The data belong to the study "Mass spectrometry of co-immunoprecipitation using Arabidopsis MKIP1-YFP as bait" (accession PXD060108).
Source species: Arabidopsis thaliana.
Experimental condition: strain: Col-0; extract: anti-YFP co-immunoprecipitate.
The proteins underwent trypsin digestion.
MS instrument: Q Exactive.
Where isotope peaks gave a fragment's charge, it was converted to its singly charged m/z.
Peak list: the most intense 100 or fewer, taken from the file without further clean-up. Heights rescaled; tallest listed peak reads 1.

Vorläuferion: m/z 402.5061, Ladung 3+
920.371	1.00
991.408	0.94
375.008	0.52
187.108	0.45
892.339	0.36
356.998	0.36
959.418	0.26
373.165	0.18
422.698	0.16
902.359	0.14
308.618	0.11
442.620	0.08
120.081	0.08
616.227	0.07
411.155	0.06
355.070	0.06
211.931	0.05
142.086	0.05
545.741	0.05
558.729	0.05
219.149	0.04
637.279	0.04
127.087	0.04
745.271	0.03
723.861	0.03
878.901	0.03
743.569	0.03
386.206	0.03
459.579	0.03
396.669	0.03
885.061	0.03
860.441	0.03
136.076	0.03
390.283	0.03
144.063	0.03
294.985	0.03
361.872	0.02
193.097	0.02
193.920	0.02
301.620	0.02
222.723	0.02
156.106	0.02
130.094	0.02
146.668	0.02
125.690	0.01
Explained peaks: -
Candidate: no peptide assigned
Observed mass: 1204.496 Da